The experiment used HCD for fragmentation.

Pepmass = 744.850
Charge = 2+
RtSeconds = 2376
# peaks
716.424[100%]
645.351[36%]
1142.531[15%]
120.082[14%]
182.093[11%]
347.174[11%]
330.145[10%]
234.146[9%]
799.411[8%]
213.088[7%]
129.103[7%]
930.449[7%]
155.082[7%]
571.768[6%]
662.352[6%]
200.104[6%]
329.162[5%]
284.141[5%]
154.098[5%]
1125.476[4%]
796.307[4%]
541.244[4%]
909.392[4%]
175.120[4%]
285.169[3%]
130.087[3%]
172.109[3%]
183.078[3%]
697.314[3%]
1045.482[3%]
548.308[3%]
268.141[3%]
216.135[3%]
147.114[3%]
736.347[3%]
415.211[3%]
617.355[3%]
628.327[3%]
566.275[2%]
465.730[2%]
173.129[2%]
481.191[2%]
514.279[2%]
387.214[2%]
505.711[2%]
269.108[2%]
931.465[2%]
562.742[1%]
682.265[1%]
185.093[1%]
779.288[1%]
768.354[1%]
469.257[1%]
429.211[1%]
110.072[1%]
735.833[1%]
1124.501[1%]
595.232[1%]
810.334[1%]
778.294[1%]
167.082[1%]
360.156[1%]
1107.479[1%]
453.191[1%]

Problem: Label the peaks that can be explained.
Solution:
  147.114 y1
  234.146 y2
  548.308 y5
  662.352 y6
  799.411 y7
  930.449 y8
  465.730 y8(2+)
  1045.482 y9
  1142.531 y10
  571.768 y10(2+)
  200.104 b2
  347.174 b3
  129.103 y1-H2O
  130.087 y1-NH3
  216.135 y2-H2O
  182.093 b2-H2O
  183.078 b2-NH3
  329.162 b3-H2O
  330.145 b3-NH3
  541.244 b5-H2O
  810.334 b7-NH3
  505.711 b9-H2O(2+)
  562.742 b10-H2O(2+)
  172.109 a2
  736.347 precursor-NH3(2+)
  360.156 int FPD
  429.211 int NSNI
  481.191 int PDMH
  595.232 int PDMHN
  682.265 int PDMHNS
  110.072 H immonium
  120.082 F immonium

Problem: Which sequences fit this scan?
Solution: {"QAFPDMHNSNISK": 0.99}

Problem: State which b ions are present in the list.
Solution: b2 and b3.

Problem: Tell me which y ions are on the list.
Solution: y1, y2, y5, y6, y7, y8, y9 and y10.